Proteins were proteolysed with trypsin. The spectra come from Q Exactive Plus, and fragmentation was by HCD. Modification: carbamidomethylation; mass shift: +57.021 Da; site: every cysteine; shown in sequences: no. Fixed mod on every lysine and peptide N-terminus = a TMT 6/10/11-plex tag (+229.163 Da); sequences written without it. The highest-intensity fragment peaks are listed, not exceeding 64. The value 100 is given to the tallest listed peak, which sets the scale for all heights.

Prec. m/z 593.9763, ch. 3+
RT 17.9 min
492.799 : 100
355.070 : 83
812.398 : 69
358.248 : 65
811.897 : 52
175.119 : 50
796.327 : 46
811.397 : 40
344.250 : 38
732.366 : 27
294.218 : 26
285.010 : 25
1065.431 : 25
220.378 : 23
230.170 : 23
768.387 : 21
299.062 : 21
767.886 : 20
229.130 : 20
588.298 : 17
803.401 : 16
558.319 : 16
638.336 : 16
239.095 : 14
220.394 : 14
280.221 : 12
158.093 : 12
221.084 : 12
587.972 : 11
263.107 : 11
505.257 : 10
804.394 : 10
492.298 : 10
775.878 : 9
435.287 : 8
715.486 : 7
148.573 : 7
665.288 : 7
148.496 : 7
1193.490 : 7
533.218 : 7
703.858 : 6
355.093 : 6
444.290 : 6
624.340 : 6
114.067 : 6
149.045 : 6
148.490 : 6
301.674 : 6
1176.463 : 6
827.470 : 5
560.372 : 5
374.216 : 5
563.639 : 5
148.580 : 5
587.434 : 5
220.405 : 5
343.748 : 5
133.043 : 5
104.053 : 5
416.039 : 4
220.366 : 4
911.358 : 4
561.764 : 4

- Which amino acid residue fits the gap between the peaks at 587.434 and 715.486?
  The observed gap, 128.052, agrees with the residue mass of glutamine (Q), 128.059.

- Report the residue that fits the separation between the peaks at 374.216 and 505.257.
  Here the gap is 131.041, a match for methionine (M) with its residue mass of 131.040.

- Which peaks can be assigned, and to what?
    175.119 y1 +R
  374.216 y4 +GAA
  505.257 y5 +M
  665.288 y6 +C
  796.327 y7 +M
  911.358 y8 +D
  1065.431 y10 +PG
  533.218 y10++
  1193.490 y11 +Q
  587.434 b1 +K
  294.218 b1++
  715.486 b2 +Q
  358.248 b2++
  435.287 b4++ +PG
  492.799 b5++ +D
  558.319 b6++ +M
  638.336 b7++ +C
  703.858 b8++ +M
  732.366 b9++ +G
  767.886 b10++ +A
  803.401 b11++ +A
  158.093 y1-NH3
  229.130 y2-NH3
  1176.463 y11-NH3
  587.972 parent-H2O+++
  588.298 parent-NH3+++
  104.053 immonium M
  133.043 immonium C(cam)
  230.170 intact tag
  768.387 b10++ M+1

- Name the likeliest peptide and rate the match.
  KQPGDMCMGAAR
Certainty: 0.99